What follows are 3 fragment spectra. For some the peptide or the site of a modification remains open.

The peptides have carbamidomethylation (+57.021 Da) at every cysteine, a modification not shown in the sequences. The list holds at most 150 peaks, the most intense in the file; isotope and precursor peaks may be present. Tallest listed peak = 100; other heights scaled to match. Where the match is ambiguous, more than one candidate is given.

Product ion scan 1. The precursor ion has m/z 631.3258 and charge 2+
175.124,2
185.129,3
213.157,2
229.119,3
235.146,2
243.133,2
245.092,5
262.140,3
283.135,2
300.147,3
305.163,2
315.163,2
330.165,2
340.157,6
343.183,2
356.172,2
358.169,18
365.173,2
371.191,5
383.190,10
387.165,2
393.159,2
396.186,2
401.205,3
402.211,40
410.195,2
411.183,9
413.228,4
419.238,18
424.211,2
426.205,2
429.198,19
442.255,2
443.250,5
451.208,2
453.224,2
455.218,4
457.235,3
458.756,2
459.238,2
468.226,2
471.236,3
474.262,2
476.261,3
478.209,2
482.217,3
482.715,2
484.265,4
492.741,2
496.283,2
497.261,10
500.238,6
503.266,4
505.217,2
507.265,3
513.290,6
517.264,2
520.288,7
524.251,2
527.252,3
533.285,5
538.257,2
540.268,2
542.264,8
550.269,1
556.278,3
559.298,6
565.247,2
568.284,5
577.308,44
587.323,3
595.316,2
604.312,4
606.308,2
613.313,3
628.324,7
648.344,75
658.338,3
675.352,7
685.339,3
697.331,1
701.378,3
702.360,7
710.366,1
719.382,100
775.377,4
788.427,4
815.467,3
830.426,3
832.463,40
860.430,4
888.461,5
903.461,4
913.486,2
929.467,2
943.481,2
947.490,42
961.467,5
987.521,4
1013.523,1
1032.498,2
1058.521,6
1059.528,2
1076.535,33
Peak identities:
ion	m/z
y3 +PFR	419.24
y4 +T	520.29
y5 +G	577.31
y6 +A	648.34
y7 +A	719.38
y8 +L	832.46
y9 +D	947.49
y10 +E	1076.54
y11 2+ +L	595.32
b2 +AL	185.13
b4 +ED	429.20
b6 +LA	613.31
y2-NH3	305.16
y3-NH3	402.21
y4-NH3	503.27
y5-H2O	559.30
y7-H2O	701.38
y7-NH3	702.36
y9-H2O	929.47
y10-H2O	1058.52
b4-H2O	411.18
a4	401.21
int DL	229.12
int LE	243.13
int DLAA	371.19
y10-H2O iso1	1059.53
Best match: ALEDLAAGTPFR selected as M+1
Match confidence: 99%

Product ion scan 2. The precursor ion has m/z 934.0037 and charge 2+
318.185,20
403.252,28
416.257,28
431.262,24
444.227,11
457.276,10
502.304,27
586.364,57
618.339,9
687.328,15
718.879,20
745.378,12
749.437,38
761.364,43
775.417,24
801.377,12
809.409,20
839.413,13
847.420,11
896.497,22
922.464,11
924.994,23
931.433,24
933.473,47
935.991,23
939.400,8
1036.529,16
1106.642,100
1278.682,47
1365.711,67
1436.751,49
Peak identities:
ion	m/z
y3 +GK[+56.0262]R	416.26
y5 +GI	586.36
y6 +Y	749.44
y7 +F	896.50
y9 +PL	1106.64
y11 +GD	1278.68
y12 +S	1365.71
y13 +A	1436.75
y13 2+	718.88
y14 2+ +L	775.42
b3 +VAF	318.19
b4 +L	431.26
b5 +A	502.30
p-H2O 2+	924.99
Best match: VAFLASGDPLFYGIGK[+56.0262]R
Match confidence: 80%

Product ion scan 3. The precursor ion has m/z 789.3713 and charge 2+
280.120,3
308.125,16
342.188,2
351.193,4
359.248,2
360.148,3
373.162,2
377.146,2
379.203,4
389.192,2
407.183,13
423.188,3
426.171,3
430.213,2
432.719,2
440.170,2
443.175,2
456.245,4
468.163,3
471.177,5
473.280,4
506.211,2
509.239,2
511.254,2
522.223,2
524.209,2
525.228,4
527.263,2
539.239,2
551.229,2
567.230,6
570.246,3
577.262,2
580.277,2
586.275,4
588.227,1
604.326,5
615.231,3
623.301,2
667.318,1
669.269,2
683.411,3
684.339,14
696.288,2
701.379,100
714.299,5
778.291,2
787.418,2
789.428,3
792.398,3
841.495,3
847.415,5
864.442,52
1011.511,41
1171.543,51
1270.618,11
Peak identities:
ion	m/z
y3 +NK[+56.0262]R	473.28
y4 +M	604.33
y5 +P	701.38
y6 +Y	864.44
y7 +F	1011.51
y8 +C	1171.54
y8 2+	586.28
y9 +V	1270.62
b3 +SGY	308.13
b5 +VC	567.23
b6 +F	714.30
y6-NH3	847.42
b6-H2O	696.29
int MNK[+56.0262]	430.21
int YPMN	506.21
int PMNK[+56.0262]	527.26
Best match: SGYVCFYPMNK[+56.0262]R
Match confidence: 90%

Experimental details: The sample was digested using trypsin.